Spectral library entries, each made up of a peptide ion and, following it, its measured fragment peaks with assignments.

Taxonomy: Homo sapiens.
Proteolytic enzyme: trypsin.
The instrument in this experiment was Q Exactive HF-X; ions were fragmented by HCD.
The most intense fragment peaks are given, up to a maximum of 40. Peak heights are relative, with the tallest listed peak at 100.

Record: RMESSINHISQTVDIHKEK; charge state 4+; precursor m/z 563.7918
[155.0813, 22], [173.0920, 85], [175.1190, 28], [201.0869, 100], [216.0973, 25] <int(SQ)>, [220.7879, 24], [266.1599, 21] <int(HK)>, [271.1583, 23] <y(4)^2>, [272.1238, 23], [327.6987, 57] <y(5)^2>,
[404.2491, 23] <y(3)>, [464.2270, 22], [477.2390, 35], [478.2244, 87] <b(8)^2>, [525.2637, 23], [534.7629, 26] <b(9)^2>, [541.3078, 34] <y(4)>, [555.2850, 32], [559.2849, 28] <precursor-H2O^4>, [559.5400, 32] <precursor-NH3^4>,
[559.7850, 31], [578.2822, 25] <b(10)^2>, [591.2546, 26] <b(5)>, [592.8149, 24] <y(10)^2>, [619.3055, 19], [633.3041, 21] <b(11)-H2O^2>, [642.3116, 29] <b(11)^2>, [683.8280, 39] <b(12)-H2O^2>, [684.3298, 40] <b(12)-H2O^2+i>, [685.6646, 20],
[692.8330, 21] <b(12)^2>, [693.3301, 24] <b(12)^2+i>, [725.3817, 54], [769.4191, 66] <y(6)>, [790.3936, 24], [799.8814, 53] <b(14)^2>, [818.3816, 74] <b(7)>, [854.4149, 25], [925.4628, 80], [1802.0793, 25]
Confidence in the match: 99%